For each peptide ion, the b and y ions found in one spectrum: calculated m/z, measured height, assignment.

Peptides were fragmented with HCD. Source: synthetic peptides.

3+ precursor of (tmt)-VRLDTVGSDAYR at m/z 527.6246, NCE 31
175.119	19	y_1+
243.174	5	b_2++
329.239	1	b_1+
338.182	2	y_2+
357.229	100	b_4++
407.753	7	b_5++
409.219	36	y_3+
457.287	5	b_6++
485.798	4	b_7++
524.246	3	y_4+
529.314	3	b_8++
586.827	76	b_9++
611.278	4	y_5+
622.346	24	b_10++
668.300	22	y_6+
703.878	8	b_11++
767.368	4	y_7+
868.416	22	y_8+

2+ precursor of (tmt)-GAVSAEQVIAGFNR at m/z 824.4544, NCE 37
175.119	50	y_1+
287.192	38	b_1+
289.162	10	y_2+
358.229	87	b_2+
436.230	6	y_3+
457.297	65	b_3+
493.252	21	y_4+
544.329	51	b_4+
564.289	29	y_5+
615.366	44	b_5+
677.373	23	y_6+
744.409	60	b_6+
776.441	17	y_7+
872.468	100	b_7+
904.500	41	y_8+
971.536	77	b_8+
1033.542	19	y_9+
1084.620	28	b_9+
1104.580	22	y_10+
1155.657	13	b_10+
1191.612	64	y_11+
1212.679	9	b_11+
1290.680	28	y_12+
1359.747	3	b_12+
1361.717	17	y_13+

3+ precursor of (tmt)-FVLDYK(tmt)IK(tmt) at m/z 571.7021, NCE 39
376.276	23	y_1+
377.239	24	b_1+
423.812	5	y_3++
476.307	17	b_2+
489.360	14	y_2+
505.344	100	y_4++
562.858	9	y_5++
589.391	8	b_3+
612.873	12	b_6++
619.400	16	y_6++
668.934	19	y_7++
704.418	45	b_4+
846.618	1	y_3+
867.481	3	b_5+
1009.681	2	y_4+
1124.708	2	y_5+
1237.792	1	y_6+

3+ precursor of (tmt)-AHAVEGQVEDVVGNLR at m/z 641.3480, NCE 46
175.119	24	y_1+
219.637	58	b_2++
255.155	43	b_3++
288.203	6	y_2+
301.207	36	b_1+
304.690	14	b_4++
369.211	16	b_5++
397.722	8	b_6++
402.246	3	y_3+
438.266	100	b_2+
459.267	19	y_4+
461.751	4	b_7++
509.303	82	b_3+
558.336	18	y_5+
608.372	21	b_4+
657.404	22	y_6+
737.414	9	b_5+
772.431	12	y_7+
794.436	7	b_6+
901.474	10	y_8+
922.494	2	b_7+
1000.542	4	y_9+

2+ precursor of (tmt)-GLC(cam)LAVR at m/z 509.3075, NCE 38
175.119	100	y_1+
274.187	5	y_2+
287.192	12	b_1+
345.224	5	y_3+
400.276	13	b_2+
458.309	7	y_4+
560.306	57	b_3+
618.339	6	y_5+
673.390	66	b_4+
731.423	7	y_6+
744.428	94	b_5+
843.496	23	b_6+

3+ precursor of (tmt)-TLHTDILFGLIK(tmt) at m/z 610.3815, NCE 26
291.184	2	b_3++
301.726	1	y_3++
341.708	3	b_4++
376.276	35	y_1+
399.221	55	b_5++
403.771	4	y_5++
444.302	1	b_2+
455.763	100	b_6++
460.313	1	y_6++
489.360	46	y_2+
512.305	91	b_7++
581.361	3	b_3+
585.840	27	b_8++
602.444	17	y_3+
614.350	68	b_9++
659.465	65	y_4+
670.892	20	b_10++
727.434	4	b_11++
797.435	4	b_5+
806.534	48	y_5+
910.520	6	b_6+
919.618	11	y_6+
1023.604	7	b_7+
1032.702	2	y_7+
1227.693	1	b_9+

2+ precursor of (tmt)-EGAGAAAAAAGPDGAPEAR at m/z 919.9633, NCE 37
175.119	15	y_1+
246.156	27	y_2+
359.213	19	b_1+
416.234	12	b_2+
472.251	12	y_4+
487.271	13	b_3+
543.289	4	y_5+
544.293	15	b_4+
600.310	100	y_6+
615.330	24	b_5+
686.367	24	b_6+
715.337	1	y_7+
757.404	26	b_7+
812.390	5	y_8+
828.441	25	b_8+
869.411	11	y_9+
899.478	24	b_9+
940.448	10	y_10+
970.516	17	b_10+
1011.485	10	y_11+
1027.537	10	b_11+
1082.522	11	y_12+
1153.560	10	y_13+
1224.597	9	y_14+
1239.617	14	b_13+
1295.634	4	y_15+
1296.638	5	b_14+
1352.655	9	y_16+
1367.675	5	b_15+
1423.692	3	y_17+
1480.714	12	y_18+
1593.771	2	b_17+

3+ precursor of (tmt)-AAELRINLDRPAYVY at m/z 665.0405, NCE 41
182.081	51	y_1+
281.150	25	y_2+
301.207	44	b_1+
372.244	57	b_2+
385.740	33	b_5++
442.282	4	b_6++
499.303	18	b_7++
501.287	100	b_3+
555.845	12	b_8++
613.359	58	b_9++
614.371	20	b_4+
690.375	2	y_11++
691.409	2	b_10++
746.917	20	y_12++
768.404	22	y_6+
775.454	2	b_12++
846.957	3	y_14++
883.431	5	y_7+
996.515	6	y_8+
1110.558	6	y_9+
1223.642	1	y_10+

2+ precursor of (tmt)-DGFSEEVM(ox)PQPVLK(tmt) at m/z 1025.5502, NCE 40
345.197	29	b_1+
376.276	71	y_1+
402.219	16	b_2+
489.360	51	y_2+
549.287	23	b_3+
588.428	4	y_3+
636.319	18	b_4+
685.481	100	y_4+
765.362	33	b_5+
813.540	3	y_5+
894.404	84	b_6+
910.592	42	y_6+
1057.628	1	y_7+
1140.508	11	b_8+
1365.619	3	b_10+

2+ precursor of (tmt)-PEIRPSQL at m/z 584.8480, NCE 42
132.102	9	y_1+
260.160	8	y_2+
347.193	5	y_3+
363.229	22	b_4++
411.755	3	b_5++
444.245	23	y_4+
455.271	8	b_6++
456.266	100	b_2+
519.301	10	b_7++
569.350	37	b_3+
600.346	28	y_5+
713.430	50	y_6+
842.473	6	y_7+